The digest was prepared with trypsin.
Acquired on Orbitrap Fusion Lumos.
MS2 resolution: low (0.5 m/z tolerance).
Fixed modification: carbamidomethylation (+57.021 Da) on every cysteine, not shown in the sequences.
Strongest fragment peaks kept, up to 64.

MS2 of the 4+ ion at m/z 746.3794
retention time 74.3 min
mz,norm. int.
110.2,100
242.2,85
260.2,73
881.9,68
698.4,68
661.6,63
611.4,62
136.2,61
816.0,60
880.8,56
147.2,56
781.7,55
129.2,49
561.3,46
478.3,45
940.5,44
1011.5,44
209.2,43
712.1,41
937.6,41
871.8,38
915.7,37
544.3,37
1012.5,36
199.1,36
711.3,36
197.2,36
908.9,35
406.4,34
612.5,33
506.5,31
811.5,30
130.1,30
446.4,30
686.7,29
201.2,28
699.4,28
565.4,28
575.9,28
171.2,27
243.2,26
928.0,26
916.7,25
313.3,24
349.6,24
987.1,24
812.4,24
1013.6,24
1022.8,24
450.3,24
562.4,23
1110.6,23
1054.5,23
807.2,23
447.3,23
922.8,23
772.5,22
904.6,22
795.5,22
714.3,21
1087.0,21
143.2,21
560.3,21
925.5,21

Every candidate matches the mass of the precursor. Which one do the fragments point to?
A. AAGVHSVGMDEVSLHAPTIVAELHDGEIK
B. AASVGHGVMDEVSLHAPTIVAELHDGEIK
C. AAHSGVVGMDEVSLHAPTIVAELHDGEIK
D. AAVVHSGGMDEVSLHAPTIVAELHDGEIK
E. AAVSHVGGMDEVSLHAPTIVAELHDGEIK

Choose D, AAVVHSGGMDEVSLHAPTIVAELHDGEIK.

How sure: 99%
Fragment assignments: 147.2: y1 +K; 260.2: y2 +I; 446.4: y4 +GE; 561.3: y5 +D; 698.4: y6 +H; 349.6: y6(2+); 811.5: y7 +L; 940.5: y8 +E; 1011.5: y9 +A; 506.5: y9(2+); 1110.6: y10 +V; 915.7: y17(2+); 143.2: b2 +AA; 242.2: b3 +V; 171.2: b4(2+) +V; 478.3: b5 +H; 565.4: b6 +S; 925.5: b10; 1054.5: b11 +E; 781.7: b16(2+); 880.8: b18(2+) +PT; 129.2: y1-H2O; 772.5: b16-H2O(2+); 928.0: b19-H2O(2+); 313.3: a4; 450.3: a5; 544.3: y15(3+) or y5-NH3; 1087.0: b22(2+) or y20(2+); 110.2: imm H; 699.4: y6 iso1